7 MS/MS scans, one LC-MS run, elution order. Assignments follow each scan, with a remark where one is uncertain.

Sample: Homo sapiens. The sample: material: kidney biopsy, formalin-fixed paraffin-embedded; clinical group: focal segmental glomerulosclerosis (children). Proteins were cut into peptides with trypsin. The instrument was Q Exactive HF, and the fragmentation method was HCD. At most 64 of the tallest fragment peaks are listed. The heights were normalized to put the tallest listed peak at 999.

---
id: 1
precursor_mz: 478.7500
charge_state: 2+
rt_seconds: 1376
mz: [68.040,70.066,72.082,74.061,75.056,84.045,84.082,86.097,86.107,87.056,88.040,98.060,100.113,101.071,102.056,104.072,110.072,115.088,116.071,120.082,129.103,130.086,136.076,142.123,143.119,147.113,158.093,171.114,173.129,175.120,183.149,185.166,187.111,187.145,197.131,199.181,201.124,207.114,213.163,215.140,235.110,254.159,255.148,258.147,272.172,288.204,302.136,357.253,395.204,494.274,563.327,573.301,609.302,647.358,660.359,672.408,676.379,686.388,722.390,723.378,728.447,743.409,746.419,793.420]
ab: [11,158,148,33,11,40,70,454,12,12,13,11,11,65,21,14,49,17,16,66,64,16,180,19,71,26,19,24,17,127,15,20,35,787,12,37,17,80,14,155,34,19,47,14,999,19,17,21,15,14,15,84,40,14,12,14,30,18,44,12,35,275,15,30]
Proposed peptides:
1) YALS[Formyl]VGYR, 0.75
Peak annotations:
86.097: imm(L/I)
136.076: imm(Y)
72.082: imm(V)
175.120: y(1)
207.114: a(2)
722.390: y(6)
609.302: y(5)
235.110: b(2)
793.420: y(7)
158.093: y(1)-NH3
395.204: y(3)
494.274: y(4)

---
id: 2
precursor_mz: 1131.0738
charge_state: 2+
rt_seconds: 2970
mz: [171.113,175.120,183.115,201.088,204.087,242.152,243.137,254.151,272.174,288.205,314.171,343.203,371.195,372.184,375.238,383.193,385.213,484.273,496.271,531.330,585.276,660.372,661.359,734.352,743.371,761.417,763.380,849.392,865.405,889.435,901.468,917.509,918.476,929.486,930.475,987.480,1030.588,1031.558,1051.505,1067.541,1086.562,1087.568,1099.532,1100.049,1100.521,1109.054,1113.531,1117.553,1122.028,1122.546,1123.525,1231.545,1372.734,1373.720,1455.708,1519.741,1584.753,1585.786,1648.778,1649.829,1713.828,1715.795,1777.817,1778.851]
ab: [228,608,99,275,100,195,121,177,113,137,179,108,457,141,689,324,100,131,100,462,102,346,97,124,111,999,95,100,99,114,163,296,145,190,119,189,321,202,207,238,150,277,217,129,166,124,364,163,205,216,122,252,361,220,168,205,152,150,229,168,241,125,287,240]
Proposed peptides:
1) AVAEIEEM[Oxidation]C[Carbamidomethyl]N[Ammonia-loss]ILKTEGVTVR, 0.70
Peak annotations:
761.417: y(7)
375.238: y(3)
175.120: y(1)
531.330: y(5)
371.195: b(4)
1372.734: y(12)
660.372: y(6)
1777.817: y(15)
201.088: internal-AE
1648.778: y(14)
171.113: b(2)
1122.546: p-NH3(2+)
1519.741: y(13)
242.152: b(3)
314.171: internal-AEI
1584.753: b(14)-NH3
1086.562: y(19)-H2O(2+)
484.273: b(5)
243.137: internal-EI
889.435: y(15)(2+)

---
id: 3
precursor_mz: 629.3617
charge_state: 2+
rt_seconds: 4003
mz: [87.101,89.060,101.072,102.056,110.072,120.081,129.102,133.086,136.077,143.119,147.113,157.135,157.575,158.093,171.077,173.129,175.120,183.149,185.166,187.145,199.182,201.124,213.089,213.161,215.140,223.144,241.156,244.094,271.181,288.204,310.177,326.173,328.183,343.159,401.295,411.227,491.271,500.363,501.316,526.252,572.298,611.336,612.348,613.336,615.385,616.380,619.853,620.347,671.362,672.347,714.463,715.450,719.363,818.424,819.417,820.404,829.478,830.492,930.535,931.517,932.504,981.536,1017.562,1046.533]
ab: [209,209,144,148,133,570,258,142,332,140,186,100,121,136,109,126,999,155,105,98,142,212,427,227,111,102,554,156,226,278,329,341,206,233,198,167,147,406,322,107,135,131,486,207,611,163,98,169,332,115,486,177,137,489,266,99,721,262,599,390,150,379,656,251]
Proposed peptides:
1) [Formyl]-VLSTDVDVILR, 0.85
Share of listed intensity explained: 45% | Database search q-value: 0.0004 | Residues the ladder does not order: V1-L2
Peak annotations:
175.120: y(1)
829.478: y(7)
1017.562: y(9)
615.385: y(5)
930.535: y(8)
241.156: b(2)
714.463: y(6)
500.363: y(4)
310.177: b(3)-H2O
288.204: y(2)
213.161: a(2)
271.181: y(2)-NH3
201.124: internal-LS
328.183: b(3)
401.295: y(3)
620.347: p-H2O(2+)
411.227: b(4)-H2O
158.093: y(1)-NH3
173.129: internal-LS-CO
526.252: b(5)-H2O
223.144: b(2)-H2O

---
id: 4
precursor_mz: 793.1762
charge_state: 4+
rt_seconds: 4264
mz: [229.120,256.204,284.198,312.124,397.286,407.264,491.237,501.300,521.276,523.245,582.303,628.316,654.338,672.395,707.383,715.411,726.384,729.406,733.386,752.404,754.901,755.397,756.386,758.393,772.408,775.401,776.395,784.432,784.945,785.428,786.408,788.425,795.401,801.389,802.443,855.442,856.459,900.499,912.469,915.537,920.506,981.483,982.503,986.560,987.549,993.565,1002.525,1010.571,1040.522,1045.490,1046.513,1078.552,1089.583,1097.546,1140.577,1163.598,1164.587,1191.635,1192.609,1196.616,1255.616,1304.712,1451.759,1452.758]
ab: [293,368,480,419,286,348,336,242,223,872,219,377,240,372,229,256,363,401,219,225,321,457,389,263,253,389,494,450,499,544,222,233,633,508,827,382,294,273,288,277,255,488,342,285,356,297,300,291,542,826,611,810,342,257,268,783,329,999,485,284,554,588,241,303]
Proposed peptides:
1) YAH[Carbamidomethyl]LVDVGQVGVNVPIPVPLPM[Oxidation]FSFTGSR, 0.20
2) [Carbamidomethyl]-YAHLVDVGQVGVNVPIPVPLPM[Oxidation]FSFTGSR, 0.05
Localization is not certain.
Peak annotations, taking the likeliest candidate:
523.245: y(9)(2+)
1045.490: y(9)
1255.616: y(11)
1040.522: b(9)
801.389: y(7)
981.483: y(9)-CH4SO
755.397: b(14)(2+) iso1
756.386: b(6)
855.442: b(7)
628.316: y(11)(2+)
726.384: y(13)(2+)
987.549: y(18)(2+)
754.901: b(14)(2+)
1452.758: y(13) iso1
912.469: b(8)
1196.616: b(11)
1140.577: y(10)-H2O
1451.759: y(13)
654.338: y(6)
752.404: y(28)(4+)

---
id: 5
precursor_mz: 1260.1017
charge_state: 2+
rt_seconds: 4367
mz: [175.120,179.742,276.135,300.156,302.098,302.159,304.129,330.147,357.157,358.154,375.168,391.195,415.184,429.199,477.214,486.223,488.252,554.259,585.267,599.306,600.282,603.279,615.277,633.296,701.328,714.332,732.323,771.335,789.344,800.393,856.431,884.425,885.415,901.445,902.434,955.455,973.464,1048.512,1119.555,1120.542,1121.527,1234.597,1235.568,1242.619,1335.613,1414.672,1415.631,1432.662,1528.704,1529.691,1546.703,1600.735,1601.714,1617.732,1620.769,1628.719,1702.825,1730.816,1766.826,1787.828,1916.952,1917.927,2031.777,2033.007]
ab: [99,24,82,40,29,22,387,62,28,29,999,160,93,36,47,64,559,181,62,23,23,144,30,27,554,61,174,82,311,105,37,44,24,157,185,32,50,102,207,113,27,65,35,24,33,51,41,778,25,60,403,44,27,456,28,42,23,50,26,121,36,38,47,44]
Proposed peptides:
1) [Formyl]-AGFALDEGIANPTDAFTVFYSER, 0.90
Share of listed intensity explained: 64% | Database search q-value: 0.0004 | Residues the ladder does not order: A1-F3, N11-P12, T13-D14, S21-E22
Peak annotations:
375.168: b(4)
488.252: b(5)
701.328: y(5)
304.129: b(3)
789.344: b(8)
1119.555: y(9)
902.434: b(9)
554.259: y(4)
732.323: b(7)
391.195: y(3)
901.445: y(7)
603.279: b(6)
800.393: y(6)
1048.512: y(8)
175.120: y(1)
415.184: internal-LDEG
771.335: b(8)-H2O
276.135: a(3)
585.267: b(6)-H2O
1529.691: y(13)-NH3
1414.672: y(12)-H2O
973.464: b(10)
1600.735: b(16)-H2O
884.425: b(9)-H2O
300.156: internal-ALD
429.199: internal-ALDE
1335.613: y(11)
955.455: b(10)-H2O
302.098: internal-DEG
357.157: b(4)-H2O
1601.714: b(16)-NH3
1528.704: y(13)-H2O

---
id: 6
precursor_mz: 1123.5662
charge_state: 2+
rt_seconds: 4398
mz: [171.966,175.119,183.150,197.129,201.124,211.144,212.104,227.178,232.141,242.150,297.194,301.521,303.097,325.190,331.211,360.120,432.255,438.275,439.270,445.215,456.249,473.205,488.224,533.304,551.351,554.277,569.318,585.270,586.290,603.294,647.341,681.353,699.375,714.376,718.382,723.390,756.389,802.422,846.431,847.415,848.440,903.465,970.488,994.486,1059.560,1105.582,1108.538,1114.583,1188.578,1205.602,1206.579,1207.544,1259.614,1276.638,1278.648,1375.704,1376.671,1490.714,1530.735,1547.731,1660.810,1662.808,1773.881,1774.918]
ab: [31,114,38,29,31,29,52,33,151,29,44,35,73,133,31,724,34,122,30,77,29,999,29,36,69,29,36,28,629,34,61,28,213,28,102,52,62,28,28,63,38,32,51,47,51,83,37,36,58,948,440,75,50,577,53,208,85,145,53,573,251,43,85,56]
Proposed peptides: no confident match

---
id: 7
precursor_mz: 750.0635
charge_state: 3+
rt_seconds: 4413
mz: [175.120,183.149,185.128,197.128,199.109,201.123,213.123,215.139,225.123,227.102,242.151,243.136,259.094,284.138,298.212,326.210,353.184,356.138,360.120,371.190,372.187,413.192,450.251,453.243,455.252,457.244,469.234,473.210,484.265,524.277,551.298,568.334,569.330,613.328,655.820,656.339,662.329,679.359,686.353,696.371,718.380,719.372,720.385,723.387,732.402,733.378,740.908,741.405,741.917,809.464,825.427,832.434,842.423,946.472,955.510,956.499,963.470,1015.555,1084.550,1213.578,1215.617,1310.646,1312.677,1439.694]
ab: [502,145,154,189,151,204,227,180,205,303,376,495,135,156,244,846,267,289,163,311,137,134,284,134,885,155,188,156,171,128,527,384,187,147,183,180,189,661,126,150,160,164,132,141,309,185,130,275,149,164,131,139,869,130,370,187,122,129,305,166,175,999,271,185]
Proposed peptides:
1) [Formyl]-ALLELQLEPEELYQTFQR, 0.90
Share of listed intensity explained: 61% | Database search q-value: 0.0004 | Residues the ladder does not order: A1-L2, Q6-L7, F16-Q17
Peak annotations:
1310.646: y(10)
455.252: b(4)
842.423: y(6)
326.210: b(3)
679.359: y(5)
551.298: y(4)
175.120: y(1)
243.136: internal-LE
568.334: b(5)
242.151: internal-LQ
955.510: y(7)
1084.550: y(8)
227.102: internal-EP
450.251: y(3)
298.212: a(3)
213.123: b(2)
225.123: internal-LE-H2O
662.329: y(5)-NH3
469.234: internal-LEPE
1439.694: y(11)
655.820: y(10)(2+)
215.139: internal-LE-CO
1213.578: y(9)
185.128: a(2)
199.109: internal-EP-CO
259.094: internal-EE
413.192: y(6)-NH3(2+)